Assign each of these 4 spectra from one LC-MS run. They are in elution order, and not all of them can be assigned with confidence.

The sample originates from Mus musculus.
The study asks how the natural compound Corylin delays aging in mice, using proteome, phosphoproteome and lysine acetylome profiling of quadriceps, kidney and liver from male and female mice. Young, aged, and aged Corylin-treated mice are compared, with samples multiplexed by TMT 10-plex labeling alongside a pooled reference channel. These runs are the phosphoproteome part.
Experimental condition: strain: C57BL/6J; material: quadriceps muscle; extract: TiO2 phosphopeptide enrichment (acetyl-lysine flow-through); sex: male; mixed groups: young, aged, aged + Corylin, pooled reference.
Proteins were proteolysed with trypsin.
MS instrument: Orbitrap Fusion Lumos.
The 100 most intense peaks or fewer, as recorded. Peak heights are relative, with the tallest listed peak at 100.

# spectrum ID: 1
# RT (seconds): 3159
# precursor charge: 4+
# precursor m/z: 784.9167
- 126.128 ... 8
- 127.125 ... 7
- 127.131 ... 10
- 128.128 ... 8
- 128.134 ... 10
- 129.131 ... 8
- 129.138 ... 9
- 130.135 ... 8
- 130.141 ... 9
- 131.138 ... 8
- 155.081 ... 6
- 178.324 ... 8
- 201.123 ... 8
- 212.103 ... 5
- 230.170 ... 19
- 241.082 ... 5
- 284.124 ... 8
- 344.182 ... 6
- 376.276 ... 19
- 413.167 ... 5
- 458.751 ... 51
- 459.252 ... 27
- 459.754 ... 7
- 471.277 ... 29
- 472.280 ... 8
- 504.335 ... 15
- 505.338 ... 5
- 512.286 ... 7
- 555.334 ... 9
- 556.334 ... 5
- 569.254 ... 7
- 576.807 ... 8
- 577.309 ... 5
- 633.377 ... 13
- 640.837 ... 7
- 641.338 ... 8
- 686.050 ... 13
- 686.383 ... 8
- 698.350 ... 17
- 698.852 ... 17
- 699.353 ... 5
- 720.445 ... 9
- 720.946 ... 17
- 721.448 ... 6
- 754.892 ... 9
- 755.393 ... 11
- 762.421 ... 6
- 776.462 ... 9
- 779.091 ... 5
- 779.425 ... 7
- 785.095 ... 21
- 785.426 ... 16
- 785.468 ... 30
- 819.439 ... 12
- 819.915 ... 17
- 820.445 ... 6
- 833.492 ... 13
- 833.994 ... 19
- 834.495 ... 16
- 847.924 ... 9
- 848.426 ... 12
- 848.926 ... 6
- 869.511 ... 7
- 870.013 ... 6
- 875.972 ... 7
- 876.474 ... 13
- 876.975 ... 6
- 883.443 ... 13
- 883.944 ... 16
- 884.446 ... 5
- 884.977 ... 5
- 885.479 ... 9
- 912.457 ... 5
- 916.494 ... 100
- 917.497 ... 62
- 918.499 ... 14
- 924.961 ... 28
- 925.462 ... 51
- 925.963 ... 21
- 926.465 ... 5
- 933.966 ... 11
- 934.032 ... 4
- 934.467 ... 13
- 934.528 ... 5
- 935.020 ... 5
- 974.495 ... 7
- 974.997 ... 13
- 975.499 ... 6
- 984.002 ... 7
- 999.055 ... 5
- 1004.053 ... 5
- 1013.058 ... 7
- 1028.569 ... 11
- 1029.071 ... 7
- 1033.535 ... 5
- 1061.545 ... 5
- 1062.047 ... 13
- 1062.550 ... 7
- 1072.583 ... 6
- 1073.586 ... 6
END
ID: [+229.1629]-AST[+79.9663]PK[+229.1629]EQDLEGATVVGVPGEEQK[+229.1629]
Assignment confidence: 0.65
Competing matches: [+229.1629]-AS[+79.9663]TPK[+229.1629]EQDLEGATVVGVPGEEQK[+229.1629] (0.35)
Measured neutral mass: 3135.638 Da
Fragment assignments (top candidate):
916.494 → y6
917.497 → y6 iso1
925.462 → b13-NH3^2+
458.751 → y6^2+
471.277 → b3-H3PO4
924.961 → b13-H2O^2+
459.252 → y6^2+ iso1
925.963 → b13-NH3^2+ iso1
376.276 → y1
230.170 → intact tag
698.350 → b8^2+
698.852 → b8^2+ iso1
883.944 → b12^2+ iso1
504.335 → y2
918.499 → y6 iso2
974.997 → b14-NH3^2+
934.467 → b13^2+ iso1
633.377 → y3
883.443 → b12^2+
819.439 → y5
848.426 → b11^2+ iso1
755.393 → b9^2+ iso1
933.966 → b13^2+
127.131 → reporter ion
128.134 → reporter ion
885.479 → b13-H3PO4^2+ iso1
847.924 → b11^2+
130.141 → reporter ion
754.892 → b9^2+
129.138 → reporter ion
130.135 → reporter ion
131.138 → reporter ion
128.128 → reporter ion
129.131 → reporter ion
641.338 → b7^2+ iso1
126.128 → reporter ion
201.123 → internal TV
472.280 → b3-H3PO4 iso1
576.807 → b6^2+
284.124 → internal PGE
512.286 → b5^2+
569.254 → b3
974.495 → b14-H2O^2+
459.754 → y6^2+ iso2
640.837 → b7^2+
127.125 → reporter ion
1072.583 → y8
1073.586 → y8 iso1
820.445 → y5 iso1
155.081 → internal PG
975.499 → b14-NH3^2+ iso1
762.421 → y4
848.926 → b11^2+ iso2
413.167 → internal PGEE
884.446 → b12^2+ iso2
577.309 → b6^2+ iso1
505.338 → y2 iso1
1061.545 → b16^2+
699.353 → b8^2+ iso2
926.465 → b13-NH3^2+ iso2
884.977 → b13-H3PO4^2+

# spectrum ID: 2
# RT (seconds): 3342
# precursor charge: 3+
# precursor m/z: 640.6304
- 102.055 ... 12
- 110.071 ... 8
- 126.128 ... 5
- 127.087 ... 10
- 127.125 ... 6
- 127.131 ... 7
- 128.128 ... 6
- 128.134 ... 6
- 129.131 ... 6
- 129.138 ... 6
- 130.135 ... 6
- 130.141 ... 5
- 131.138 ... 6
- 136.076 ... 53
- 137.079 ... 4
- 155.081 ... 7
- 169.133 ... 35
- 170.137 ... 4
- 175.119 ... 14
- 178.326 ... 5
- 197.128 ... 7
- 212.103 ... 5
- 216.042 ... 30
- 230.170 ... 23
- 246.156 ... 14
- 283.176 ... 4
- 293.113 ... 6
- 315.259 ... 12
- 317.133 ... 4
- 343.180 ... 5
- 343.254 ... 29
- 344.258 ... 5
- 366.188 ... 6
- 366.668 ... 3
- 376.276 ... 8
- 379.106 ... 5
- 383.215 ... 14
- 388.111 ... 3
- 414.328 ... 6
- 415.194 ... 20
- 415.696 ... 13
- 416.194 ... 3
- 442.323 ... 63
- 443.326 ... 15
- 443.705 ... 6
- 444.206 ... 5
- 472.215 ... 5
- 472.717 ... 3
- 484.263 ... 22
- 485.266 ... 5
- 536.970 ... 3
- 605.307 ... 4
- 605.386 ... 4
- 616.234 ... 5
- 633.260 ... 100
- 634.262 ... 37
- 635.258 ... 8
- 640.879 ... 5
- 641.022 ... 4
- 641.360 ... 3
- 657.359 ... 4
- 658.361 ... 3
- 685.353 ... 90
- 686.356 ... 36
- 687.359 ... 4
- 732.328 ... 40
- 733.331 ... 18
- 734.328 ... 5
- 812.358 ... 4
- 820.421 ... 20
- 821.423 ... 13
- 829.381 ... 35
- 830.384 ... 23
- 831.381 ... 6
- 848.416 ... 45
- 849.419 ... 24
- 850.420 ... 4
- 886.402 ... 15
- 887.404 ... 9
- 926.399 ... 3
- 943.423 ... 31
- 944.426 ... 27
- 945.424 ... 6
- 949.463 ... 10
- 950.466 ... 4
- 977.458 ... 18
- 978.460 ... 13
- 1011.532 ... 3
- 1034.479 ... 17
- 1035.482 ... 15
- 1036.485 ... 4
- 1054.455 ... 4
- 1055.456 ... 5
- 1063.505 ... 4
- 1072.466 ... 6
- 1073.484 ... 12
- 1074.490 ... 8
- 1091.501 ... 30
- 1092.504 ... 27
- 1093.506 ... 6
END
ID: [+229.1629]-LVY[+79.9663]YEGGPVC[+45.9877]THAR
Assignment confidence: 0.98
Mods: a TMT 6/10/11-plex tag on the N-terminus, phosphorylation on Y3 and methylthio (MMTS) blocking on C10; Formula: C79[13C]4H128N20[15N]O25PS2; Measured neutral mass: 1918.869 Da
Fragment assignments:
633.260 → y5
685.353 → b3
442.323 → b2
136.076 → imm(Y)
848.416 → b4
732.328 → y6
634.262 → y5 iso1
686.356 → b3 iso1
829.381 → y7
169.133 → internal PV-CO
943.423 → y9
1091.501 → b7
216.042 → imm(Y(ph))
343.254 → b1
1092.504 → b7 iso1
944.426 → y9 iso1
849.419 → b4 iso1
830.384 → y7 iso1
230.170 → intact tag
484.263 → y4
820.421 → a4
415.194 → y7^2+
977.458 → b5
733.331 → y6 iso1
1034.479 → b6
1035.482 → b6 iso1
886.402 → y8
443.326 → b2 iso1
175.119 → y1
383.215 → y3
246.156 → y2
821.423 → a4 iso1
415.696 → y7^2+ iso1
978.460 → b5 iso1
102.055 → imm(E)
315.259 → a1
1073.484 → b7-H2O
127.087 → internal GP-CO
949.463 → a5
887.404 → y8 iso1
1074.490 → b7-H2O iso1
110.071 → imm(H)
197.128 → internal PV
155.081 → internal GP
127.131 → reporter ion
1093.506 → b7 iso2
128.128 → reporter ion
293.113 → internal YE
945.424 → y9 iso2
443.705 → y8^2+
1072.466 → y10
831.381 → y7 iso2
414.328 → a2
129.138 → reporter ion
128.134 → reporter ion
366.188 → y3-NH3
130.135 → reporter ion
129.131 → reporter ion
131.138 → reporter ion
127.125 → reporter ion
130.141 → reporter ion
212.103 → internal GGP
344.258 → b1 iso1
126.128 → reporter ion
472.215 → y9^2+
734.328 → y6 iso2
616.234 → y5-NH3
444.206 → y8^2+ iso1
1055.456 → y10-H2O iso1
485.266 → y4 iso1
950.466 → a5 iso1
137.079 → imm(Y) iso1
687.359 → b3 iso2
170.137 → internal PV-CO iso1
657.359 → a3
317.133 → y5^2+
1036.485 → b6 iso2
1054.455 → y10-H2O
1063.505 → a7
850.420 → b4 iso2
812.358 → y7-NH3
472.717 → y9^2+ iso1
658.361 → a3 iso1
416.194 → y7^2+ iso2
388.111 → internal C[+45.9877]TH
926.399 → y9-NH3
366.668 → y6^2+

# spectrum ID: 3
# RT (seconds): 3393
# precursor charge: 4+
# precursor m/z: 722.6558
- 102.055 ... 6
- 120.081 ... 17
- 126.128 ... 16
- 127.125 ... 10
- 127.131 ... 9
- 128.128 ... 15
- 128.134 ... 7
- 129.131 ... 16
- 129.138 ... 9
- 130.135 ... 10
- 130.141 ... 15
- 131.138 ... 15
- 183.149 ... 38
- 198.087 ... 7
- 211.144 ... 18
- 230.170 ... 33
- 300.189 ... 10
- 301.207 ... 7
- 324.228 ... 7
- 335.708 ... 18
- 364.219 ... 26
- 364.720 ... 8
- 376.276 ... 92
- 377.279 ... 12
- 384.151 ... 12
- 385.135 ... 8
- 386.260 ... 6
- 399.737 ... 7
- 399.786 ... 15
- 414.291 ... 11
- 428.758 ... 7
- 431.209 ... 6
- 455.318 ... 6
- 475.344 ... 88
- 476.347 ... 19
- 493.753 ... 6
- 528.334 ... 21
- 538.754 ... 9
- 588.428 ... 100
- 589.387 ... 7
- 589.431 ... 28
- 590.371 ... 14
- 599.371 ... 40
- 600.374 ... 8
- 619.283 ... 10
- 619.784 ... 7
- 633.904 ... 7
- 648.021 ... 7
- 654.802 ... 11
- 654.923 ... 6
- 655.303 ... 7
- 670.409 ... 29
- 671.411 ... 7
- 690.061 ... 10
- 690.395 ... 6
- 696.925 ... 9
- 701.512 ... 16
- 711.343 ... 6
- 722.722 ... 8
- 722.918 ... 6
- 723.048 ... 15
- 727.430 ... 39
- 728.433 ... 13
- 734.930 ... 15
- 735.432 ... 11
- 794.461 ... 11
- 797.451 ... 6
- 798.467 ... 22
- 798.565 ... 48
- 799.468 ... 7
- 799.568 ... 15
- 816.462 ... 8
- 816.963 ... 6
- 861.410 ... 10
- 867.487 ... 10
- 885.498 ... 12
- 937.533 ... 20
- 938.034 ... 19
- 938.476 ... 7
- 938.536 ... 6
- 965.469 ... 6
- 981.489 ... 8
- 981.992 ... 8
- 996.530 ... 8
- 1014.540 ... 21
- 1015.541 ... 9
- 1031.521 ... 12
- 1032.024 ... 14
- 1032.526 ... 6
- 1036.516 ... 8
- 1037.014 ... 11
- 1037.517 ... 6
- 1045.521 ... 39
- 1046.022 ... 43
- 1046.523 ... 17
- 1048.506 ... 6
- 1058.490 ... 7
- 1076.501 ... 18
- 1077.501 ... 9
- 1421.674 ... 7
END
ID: [+229.1629]-AINAAGASEPK[+229.1629]YY[+79.9663]SQPILVK[+229.1629]
Assignment confidence: 0.90
Competing matches: [+229.1629]-AINAAGASEPK[+229.1629]Y[+79.9663]YSQPILVK[+229.1629] (0.05)
Mods: a TMT 6/10/11-plex tag on the N-terminus, a TMT 6/10/11-plex tag on K11, phosphorylation on Y13 and a TMT 6/10/11-plex tag on K20; Formula: C121[13C]12H215N27[15N]3O38P; Measured neutral mass: 2886.594 Da
Fragment assignments (top candidate):
588.428 → y3
376.276 → y1
475.344 → y2
798.565 → y5
1046.022 → b15^2+ iso1
599.371 → b4
1045.521 → b15^2+
727.430 → b6
183.149 → internal PI-CO
230.170 → intact tag
670.409 → b5
589.431 → y3 iso1
798.467 → b7
528.334 → b3
1014.540 → b9
937.533 → y11^2+
938.034 → y11^2+ iso1
476.347 → y2 iso1
1076.501 → internal PK[+229.1629]YY[+79.9663]SQ
211.144 → internal PI
1046.523 → b15^2+ iso2
126.128 → reporter ion
129.131 → reporter ion
701.512 → y4
799.568 → y5 iso1
399.786 → y5^2+
128.128 → reporter ion
130.141 → reporter ion
131.138 → reporter ion
734.930 → b11^2+
728.433 → b6 iso1
885.498 → b8
377.279 → y1 iso1
735.432 → b11^2+ iso1
1037.014 → b15-H2O^2+ iso1
414.291 → b2
130.135 → reporter ion
867.487 → b8-H2O
861.410 → internal PK[+229.1629]YY[+79.9663]
127.125 → reporter ion
127.131 → reporter ion
1077.501 → internal PK[+229.1629]YY[+79.9663]SQ iso1
129.138 → reporter ion
1015.541 → b9 iso1
1036.516 → b15-H2O^2+
981.489 → b14^2+
996.530 → b9-H2O
600.374 → b4 iso1
816.462 → b12^2+
981.992 → b14^2+ iso1
128.134 → reporter ion
301.207 → b1
671.411 → b5 iso1
799.468 → b7 iso1
324.228 → internal PIL
816.963 → b12^2+ iso1
938.536 → y11^2+ iso2
455.318 → internal PK[+229.1629]
1037.517 → b15-H2O^2+ iso2
102.055 → imm(E)

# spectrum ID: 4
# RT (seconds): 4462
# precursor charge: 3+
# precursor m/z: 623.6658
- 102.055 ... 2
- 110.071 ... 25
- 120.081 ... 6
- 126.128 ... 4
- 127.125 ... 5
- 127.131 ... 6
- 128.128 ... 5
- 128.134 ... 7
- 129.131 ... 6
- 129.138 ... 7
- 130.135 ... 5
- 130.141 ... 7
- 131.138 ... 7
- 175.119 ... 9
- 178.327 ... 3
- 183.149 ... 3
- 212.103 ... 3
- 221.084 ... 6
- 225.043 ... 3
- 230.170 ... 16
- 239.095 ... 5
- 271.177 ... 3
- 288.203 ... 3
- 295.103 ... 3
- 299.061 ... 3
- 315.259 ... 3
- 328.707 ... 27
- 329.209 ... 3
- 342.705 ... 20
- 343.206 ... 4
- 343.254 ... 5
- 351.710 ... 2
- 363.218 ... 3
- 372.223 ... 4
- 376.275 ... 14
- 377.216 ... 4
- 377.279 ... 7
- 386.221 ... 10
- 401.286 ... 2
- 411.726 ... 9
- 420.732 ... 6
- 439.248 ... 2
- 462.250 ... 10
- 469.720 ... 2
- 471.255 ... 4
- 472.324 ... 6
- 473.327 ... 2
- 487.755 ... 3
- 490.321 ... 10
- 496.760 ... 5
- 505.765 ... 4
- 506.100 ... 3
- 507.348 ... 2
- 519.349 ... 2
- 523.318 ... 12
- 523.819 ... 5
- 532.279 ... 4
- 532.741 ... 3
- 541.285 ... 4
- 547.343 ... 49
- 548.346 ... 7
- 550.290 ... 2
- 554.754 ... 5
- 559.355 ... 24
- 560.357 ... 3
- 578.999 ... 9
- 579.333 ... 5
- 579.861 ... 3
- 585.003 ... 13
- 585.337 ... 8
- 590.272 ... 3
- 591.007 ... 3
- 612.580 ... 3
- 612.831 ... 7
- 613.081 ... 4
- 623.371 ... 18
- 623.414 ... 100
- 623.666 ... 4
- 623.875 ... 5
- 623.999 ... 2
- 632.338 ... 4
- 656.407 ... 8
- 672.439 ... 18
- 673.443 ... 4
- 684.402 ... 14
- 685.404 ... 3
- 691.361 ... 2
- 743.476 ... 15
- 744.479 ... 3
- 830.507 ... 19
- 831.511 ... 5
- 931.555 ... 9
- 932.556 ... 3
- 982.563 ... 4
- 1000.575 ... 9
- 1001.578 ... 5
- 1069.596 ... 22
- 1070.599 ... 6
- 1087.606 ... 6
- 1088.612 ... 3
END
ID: [+229.1629]-LFGHSS[+79.9663]TSALSAILR
Assignment confidence: 0.95
Mods: a TMT 6/10/11-plex tag on the N-terminus and phosphorylation on S6; Formula: C77[13C]4H135N21[15N]O26P; Measured neutral mass: 1867.976 Da
Fragment assignments:
547.343 → b3
110.071 → imm(H)
559.355 → y5
342.705 → b4^2+
830.507 → y8
672.439 → y6
230.170 → intact tag
743.476 → y7
684.402 → b4
386.221 → b5^2+
490.321 → b2
931.555 → y9
175.119 → y1
1000.575 → y10-H3PO4
656.407 → a4
612.831 → y12-H3PO4^2+
129.138 → reporter ion
128.134 → reporter ion
130.141 → reporter ion
131.138 → reporter ion
548.346 → b3 iso1
420.732 → b6-H3PO4^2+
1087.606 → y11-H3PO4
472.324 → y4
127.131 → reporter ion
129.131 → reporter ion
120.081 → imm(F)
343.254 → b1
128.128 → reporter ion
831.511 → y8 iso1
130.135 → reporter ion
554.754 → b8-H2O^2+
127.125 → reporter ion
1001.578 → y10-H3PO4 iso1
471.255 → b7-H3PO4^2+
673.443 → y6 iso1
343.206 → b4^2+ iso1
377.216 → b5-H2O^2+
623.666 → parent^3+
126.128 → reporter ion
685.404 → b4 iso1
1088.612 → y11-H3PO4 iso1
590.272 → b9-H2O^2+
271.177 → y2-NH3
315.259 → a1
560.357 → y5 iso1
288.203 → y2
744.479 → y7 iso1
932.556 → y9 iso1
591.007 → parent-H3PO4^3+
519.349 → a3
469.720 → b6^2+
473.327 → y4 iso1
401.286 → y3
550.290 → b9-H3PO4^2+
623.999 → parent^3+ iso1